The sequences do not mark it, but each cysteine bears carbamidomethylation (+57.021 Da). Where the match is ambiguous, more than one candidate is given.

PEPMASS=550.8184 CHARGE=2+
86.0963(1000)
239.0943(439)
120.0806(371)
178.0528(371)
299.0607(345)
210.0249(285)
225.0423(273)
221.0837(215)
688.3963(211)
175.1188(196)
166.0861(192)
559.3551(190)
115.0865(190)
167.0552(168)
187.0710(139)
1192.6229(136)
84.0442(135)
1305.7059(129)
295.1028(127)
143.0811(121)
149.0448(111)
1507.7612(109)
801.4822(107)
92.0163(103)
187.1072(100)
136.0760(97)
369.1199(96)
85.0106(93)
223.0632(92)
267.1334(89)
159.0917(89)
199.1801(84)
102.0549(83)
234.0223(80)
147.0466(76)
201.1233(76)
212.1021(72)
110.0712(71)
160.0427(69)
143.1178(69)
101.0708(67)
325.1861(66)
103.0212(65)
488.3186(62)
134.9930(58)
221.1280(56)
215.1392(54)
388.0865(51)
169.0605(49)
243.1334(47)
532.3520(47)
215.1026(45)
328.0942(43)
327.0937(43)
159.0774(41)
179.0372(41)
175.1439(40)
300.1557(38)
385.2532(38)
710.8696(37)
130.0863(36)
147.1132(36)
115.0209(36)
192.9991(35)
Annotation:
84.04 → E-18 immonium
86.10 → L/I immonium
102.05 → a1
159.08 → a2
169.06 → b2-18
175.12 → y1
187.07 → b2
300.16 → b3
488.32 → y4
559.36 → y5
688.40 → y6
801.48 → y7
Top hit: EGILEAVTIR
Estimated probability: 99%
Modifications: none
Elemental formula: C48H85N13O16
Monoisotopic mass: 1099.6237 Da
Mass error: -1.3 ppm
Cleavages seen: 6 of 9
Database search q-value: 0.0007
Precursor neutral mass: 1099.622 Da

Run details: Biological source: Mus musculus. Recorded for this sample: strain: C57BL/6J; material: testis; time: 8 weeks of age; extract: calmodulin immunoprecipitation eluate. The protease used was trypsin. Instrument of acquisition: Q Exactive HF. The software merged each recognised isotope cluster into one peak at charge 1.